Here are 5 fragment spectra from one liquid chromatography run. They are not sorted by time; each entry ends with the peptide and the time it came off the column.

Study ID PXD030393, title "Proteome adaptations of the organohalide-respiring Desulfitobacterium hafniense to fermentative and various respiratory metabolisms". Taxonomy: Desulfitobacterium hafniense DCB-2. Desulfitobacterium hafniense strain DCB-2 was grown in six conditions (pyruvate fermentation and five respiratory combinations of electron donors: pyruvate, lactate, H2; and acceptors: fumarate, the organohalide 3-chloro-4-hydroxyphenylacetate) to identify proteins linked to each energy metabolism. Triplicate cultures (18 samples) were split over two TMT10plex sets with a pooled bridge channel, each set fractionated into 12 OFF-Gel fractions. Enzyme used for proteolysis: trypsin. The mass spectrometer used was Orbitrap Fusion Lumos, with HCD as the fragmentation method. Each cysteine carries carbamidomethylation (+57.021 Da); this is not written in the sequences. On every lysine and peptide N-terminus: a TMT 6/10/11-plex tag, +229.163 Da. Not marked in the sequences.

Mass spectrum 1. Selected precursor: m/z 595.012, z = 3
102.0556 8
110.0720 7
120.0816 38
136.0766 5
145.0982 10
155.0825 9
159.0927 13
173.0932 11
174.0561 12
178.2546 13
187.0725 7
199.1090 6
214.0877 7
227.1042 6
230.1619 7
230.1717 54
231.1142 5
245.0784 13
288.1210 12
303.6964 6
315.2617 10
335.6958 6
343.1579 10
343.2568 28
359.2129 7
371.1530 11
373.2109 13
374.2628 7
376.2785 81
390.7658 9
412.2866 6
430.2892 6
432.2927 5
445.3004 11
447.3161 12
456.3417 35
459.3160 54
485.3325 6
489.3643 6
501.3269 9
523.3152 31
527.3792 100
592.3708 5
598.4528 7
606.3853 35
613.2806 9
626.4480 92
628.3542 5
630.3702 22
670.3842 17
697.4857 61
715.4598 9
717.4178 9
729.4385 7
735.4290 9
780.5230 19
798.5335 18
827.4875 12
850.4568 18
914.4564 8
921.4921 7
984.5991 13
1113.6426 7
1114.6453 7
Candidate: LIAVATADEFM(ox)K - confident
Fragment matches:
b3 527.38
b4 626.45
y1 376.28
b5 697.49
y2-64 459.32
intact tag 230.17
immonium F 120.08
b2 456.34
y3-64 606.39
y2 523.32
b1 343.26
b6-18 780.52
y5-64 850.46
b6 798.53
y3 670.38
b8 984.60
internal DE 245.08
internal TAD 288.12
internal AT 173.09
a1 315.26
internal AT-28 145.10
y4-64 735.43
internal AT-18 155.08
y5 914.46
immonium E 102.06
a4 598.45
internal AD 187.07
y6-64 921.49
b9 iso1 1114.65
b9 1113.64
y3-64^2 303.70
y3^2 335.70
tR = 101.8 min

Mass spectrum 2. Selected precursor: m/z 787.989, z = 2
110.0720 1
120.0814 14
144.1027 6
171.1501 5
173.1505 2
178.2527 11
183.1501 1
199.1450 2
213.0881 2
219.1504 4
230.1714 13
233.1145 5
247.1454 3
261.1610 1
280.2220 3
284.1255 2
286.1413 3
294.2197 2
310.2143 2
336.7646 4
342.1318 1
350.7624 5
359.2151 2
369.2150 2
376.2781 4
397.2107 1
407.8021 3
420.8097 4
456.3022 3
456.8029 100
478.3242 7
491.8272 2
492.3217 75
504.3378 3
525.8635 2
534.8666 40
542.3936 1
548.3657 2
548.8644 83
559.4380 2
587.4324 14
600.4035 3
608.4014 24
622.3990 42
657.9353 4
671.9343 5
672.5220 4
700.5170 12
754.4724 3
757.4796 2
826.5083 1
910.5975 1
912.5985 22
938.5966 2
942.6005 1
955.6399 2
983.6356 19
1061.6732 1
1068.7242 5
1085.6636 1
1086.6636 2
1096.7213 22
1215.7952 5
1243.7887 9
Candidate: KLPDALFVVD - confident
Fragment matches:
b6^2 548.86
b5^2 492.32
b7^2 622.40
b4 912.60
b6 1096.72
b5 983.64
immonium F 120.08
b1 587.43
intact tag 230.17
b2 700.52
b7 1243.79
internal VV-28 171.15
a6 1068.72
y2 233.11
b8^2 671.93
a7 1215.80
internal FV-28 219.15
a2 672.52
internal FV 247.15
internal PD 213.09
internal VV 199.15
internal PDA 284.13
a1 559.44
a5 955.64
internal LPDA 397.21
internal LF 261.16
tR = 110.2 min

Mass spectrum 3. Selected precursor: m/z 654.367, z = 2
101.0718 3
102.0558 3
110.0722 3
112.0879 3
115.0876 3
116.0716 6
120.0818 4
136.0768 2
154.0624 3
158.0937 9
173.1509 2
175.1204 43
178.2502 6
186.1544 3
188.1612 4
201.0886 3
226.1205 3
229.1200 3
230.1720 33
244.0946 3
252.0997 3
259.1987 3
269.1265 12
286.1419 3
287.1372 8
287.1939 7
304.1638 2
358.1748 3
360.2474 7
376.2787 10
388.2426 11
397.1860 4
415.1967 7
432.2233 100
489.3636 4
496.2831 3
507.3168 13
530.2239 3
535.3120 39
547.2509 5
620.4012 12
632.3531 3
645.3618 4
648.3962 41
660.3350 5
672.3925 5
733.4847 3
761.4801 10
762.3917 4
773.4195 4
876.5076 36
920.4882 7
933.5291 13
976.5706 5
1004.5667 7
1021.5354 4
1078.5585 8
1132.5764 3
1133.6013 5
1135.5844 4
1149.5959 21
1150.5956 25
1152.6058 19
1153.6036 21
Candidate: GTFIIN(deam)GAER - confident
Fragment matches:
y4 432.22
y1 175.12
b4 648.40
b3 535.31
b6 876.51
intact tag 230.17
a3 507.32
b7 933.53
a4 620.40
b2 388.24
b5 761.48
y1-17 158.09
y2-17 287.14
y4-17 415.20
b8 1004.57
b1 287.19
a2 360.25
y8 920.49
b9 1133.60
y6 660.34
y5 547.25
a8 976.57
y7 773.42
immonium F 120.08
y9 1021.54
p-18^2 645.36
y5-17 530.22
a1 259.20
internal IN(deam) 229.12
immonium E 102.06
y3-17 358.17
immonium R-17 112.09
internal IN(deam)G 286.14
internal AE 201.09
internal N(deam)GA 244.09
a5 733.48
y2 304.16
tR = 80.9 min

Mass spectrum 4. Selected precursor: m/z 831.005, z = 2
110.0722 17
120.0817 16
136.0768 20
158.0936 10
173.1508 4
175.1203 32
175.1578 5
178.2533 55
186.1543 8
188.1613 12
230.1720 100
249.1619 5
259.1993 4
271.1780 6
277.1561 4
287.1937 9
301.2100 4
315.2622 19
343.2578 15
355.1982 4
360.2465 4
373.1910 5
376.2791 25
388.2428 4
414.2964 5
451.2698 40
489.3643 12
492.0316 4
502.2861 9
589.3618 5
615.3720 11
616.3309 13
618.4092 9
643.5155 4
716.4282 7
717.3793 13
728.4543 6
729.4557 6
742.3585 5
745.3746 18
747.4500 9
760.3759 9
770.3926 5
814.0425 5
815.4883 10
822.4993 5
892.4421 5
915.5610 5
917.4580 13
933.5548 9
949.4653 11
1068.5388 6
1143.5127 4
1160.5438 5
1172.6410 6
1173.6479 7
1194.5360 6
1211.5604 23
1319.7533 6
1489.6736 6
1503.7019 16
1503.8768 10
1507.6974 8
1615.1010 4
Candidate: IAGSGLSVEELK - confident
Fragment matches:
intact tag 230.17
y1 376.28
a1 315.26
b1 343.26
y2 489.36
b5 615.37
b7 815.49
y4 747.45
y6 933.55
y3 618.41
b10 iso1 1173.65
b10 1172.64
b6 728.45
b2 414.30
p-17^2 822.50
tR = 92.8 min

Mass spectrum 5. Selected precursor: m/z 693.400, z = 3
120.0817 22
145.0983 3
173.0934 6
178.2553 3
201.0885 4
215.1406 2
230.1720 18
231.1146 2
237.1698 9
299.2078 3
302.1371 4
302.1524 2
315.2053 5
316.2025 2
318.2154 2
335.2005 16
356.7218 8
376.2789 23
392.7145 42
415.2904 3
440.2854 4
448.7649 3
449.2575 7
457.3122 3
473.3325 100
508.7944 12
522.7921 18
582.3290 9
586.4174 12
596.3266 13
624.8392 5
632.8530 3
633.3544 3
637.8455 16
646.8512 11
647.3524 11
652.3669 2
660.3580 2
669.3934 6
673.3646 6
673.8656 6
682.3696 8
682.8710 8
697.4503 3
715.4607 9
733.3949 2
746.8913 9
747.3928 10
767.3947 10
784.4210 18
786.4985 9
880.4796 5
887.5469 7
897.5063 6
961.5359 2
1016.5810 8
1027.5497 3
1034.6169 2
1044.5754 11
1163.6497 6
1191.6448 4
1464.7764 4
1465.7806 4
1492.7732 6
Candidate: ARPDDIFFTAELPK - confident
Fragment matches:
y2 473.33
b5^2 392.71
y1 376.28
immonium F 120.08
b7^2 522.79
b5 784.42
intact tag 230.17
b4^2 335.20
b9-18^2 637.85
b8^2 596.33
y3 586.42
b7 1044.58
b9^2 iso1 647.35
b9^2 646.85
b5-17 767.39
b11^2 iso1 747.39
y5 786.50
b11^2 746.89
y2^2 237.17
y4 715.46
a7 1016.58
b10^2 iso1 682.87
b10^2 682.37
b6^2 449.26
y6 887.55
b6 897.51
b4 669.39
b10-18^2 iso1 673.87
b10-18^2 673.36
b11 1492.77
a8 1163.65
internal TA 173.09
b6-17 880.48
b8 1191.64
a11 iso1 1465.78
a11 1464.78
b2-17 440.29
internal TAE 302.14
internal AE 201.09
b7-17 1027.55
internal TA-28 145.10
y4-18 697.45
b2 457.31
b4-17 652.37
y7 1034.62
tR = 100.4 min